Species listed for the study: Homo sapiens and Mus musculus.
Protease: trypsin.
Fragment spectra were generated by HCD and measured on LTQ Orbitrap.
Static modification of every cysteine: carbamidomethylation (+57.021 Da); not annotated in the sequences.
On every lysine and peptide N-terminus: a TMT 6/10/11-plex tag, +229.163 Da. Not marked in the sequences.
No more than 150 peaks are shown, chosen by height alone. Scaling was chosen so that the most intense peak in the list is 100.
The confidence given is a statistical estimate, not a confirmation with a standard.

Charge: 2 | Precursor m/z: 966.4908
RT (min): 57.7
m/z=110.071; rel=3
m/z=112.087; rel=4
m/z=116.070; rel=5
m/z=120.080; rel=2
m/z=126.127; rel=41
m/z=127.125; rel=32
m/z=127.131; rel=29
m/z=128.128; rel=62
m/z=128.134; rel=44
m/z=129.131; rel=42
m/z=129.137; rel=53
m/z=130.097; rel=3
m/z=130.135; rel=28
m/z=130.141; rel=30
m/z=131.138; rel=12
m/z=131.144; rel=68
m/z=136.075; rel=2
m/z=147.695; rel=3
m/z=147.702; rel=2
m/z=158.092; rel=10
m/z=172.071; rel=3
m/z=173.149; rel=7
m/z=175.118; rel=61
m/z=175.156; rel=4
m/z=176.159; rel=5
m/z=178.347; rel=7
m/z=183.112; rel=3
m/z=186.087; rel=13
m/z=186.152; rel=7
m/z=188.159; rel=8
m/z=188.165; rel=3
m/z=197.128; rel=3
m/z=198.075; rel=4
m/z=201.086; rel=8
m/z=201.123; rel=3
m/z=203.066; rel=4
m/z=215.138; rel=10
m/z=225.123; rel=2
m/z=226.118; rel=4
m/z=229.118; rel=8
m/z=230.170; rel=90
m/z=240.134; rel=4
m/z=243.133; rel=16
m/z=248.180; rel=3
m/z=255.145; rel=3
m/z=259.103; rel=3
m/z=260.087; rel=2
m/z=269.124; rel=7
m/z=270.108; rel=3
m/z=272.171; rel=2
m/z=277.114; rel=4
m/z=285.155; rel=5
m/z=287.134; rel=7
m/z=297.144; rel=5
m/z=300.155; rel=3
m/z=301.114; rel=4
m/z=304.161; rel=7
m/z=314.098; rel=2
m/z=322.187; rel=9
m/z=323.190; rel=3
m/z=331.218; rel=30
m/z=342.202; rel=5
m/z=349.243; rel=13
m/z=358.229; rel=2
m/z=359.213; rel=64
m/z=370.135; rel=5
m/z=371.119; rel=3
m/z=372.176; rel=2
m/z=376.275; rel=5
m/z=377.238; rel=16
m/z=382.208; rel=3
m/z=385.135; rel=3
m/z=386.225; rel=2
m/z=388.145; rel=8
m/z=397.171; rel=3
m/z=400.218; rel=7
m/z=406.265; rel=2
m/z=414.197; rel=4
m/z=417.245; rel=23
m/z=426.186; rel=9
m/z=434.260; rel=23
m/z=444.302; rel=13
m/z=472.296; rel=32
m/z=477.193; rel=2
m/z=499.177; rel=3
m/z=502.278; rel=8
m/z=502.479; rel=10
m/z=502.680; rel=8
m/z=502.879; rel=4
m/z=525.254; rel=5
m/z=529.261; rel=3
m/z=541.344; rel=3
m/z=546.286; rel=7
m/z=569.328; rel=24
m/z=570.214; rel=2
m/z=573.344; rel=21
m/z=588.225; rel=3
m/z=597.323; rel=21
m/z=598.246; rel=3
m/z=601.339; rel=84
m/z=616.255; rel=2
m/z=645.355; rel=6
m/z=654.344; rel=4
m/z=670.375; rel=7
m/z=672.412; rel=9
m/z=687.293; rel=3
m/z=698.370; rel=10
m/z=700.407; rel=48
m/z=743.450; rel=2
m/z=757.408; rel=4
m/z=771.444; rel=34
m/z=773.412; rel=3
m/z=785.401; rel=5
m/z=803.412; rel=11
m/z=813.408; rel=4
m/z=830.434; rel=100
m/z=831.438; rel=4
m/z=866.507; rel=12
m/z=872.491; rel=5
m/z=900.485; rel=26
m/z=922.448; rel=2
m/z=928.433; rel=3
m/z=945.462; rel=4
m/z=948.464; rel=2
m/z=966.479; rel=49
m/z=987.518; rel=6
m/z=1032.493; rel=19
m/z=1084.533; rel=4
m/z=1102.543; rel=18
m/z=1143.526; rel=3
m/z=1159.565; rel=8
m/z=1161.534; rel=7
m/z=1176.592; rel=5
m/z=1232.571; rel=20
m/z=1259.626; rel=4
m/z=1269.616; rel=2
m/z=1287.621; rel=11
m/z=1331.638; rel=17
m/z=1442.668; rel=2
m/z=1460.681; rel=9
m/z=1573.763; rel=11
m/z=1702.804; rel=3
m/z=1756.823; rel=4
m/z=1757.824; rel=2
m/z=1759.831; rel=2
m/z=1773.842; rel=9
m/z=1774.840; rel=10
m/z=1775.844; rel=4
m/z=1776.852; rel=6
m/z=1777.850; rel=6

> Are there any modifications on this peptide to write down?
None.

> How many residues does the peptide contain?
Residues: 15.

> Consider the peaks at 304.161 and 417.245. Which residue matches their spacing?
The gap is 113.084, which matches leucine or isoleucine (L/I), residue mass 113.084.

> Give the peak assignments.
175.118 [y1] | 304.161 [y2] | 417.245 [y3] | 546.286 [y4] | 645.355 [y5] | 773.412 [y6] | 830.434 [y7] | 945.462 [y8] | 1032.493 [y9] | 1161.534 [y10] | 1232.571 [y11] | 1331.638 [y12] | 1460.681 [y13] | 1573.763 [y14] | 359.213 [b1] | 472.296 [b2] | 601.339 [b3] | 700.407 [b4] | 771.444 [b5] | 900.485 [b6] | 987.518 [b7] | 1102.543 [b8] | 1159.565 [b9] | 1287.621 [b10] | 158.092 [y1-17] | 287.134 [y2-17] | 400.218 [y3-17] | 529.261 [y4-17] | 813.408 [y7-17] | 928.433 [y8-17] | 1143.526 [y10-18] | 1442.668 [y13-18] | 1084.533 [b8-18] | 1269.616 [b10-18] | 331.218 [a1] | 444.302 [a2] | 573.344 [a3] | 672.412 [a4] | 743.450 [a5] | 872.491 [a6] | 1259.626 [a10] | 186.087 [int. GQ] | 201.086 [int. AE] | 201.123 [int. EV-28] | 203.066 [int. SD] | 215.138 [int. LE-28] | 225.123 [int. LE-18] | 229.118 [int. EV] | 243.133 [int. LE] | 260.087 [int. SDG] | 285.155 [int. GQV] | 300.155 [int. EVA] | 301.114 [int. DGQ] | 342.202 [int. LEV] | 372.176 [int. ELE] | 388.145 [int. SDGQ] | 414.197 [int. GQVE] | 112.087 [imm. R-17] | 230.170 [tag ion] | 126.127 [reporter] | 127.125 [reporter] | 127.131 [reporter] | 128.128 [reporter] | 128.134 [reporter] | 129.131 [reporter] | 129.137 [reporter] | 130.135 [reporter] | 130.141 [reporter] | 131.138 [reporter] | 131.144 [reporter] | 831.438 [y7 iso1]

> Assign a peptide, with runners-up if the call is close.
ELEVAESDGQVELER (0.99)

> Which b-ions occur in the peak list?
b1, b2, b3, b4, b5, b6, b7, b8, b9 and b10.

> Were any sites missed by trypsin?
None.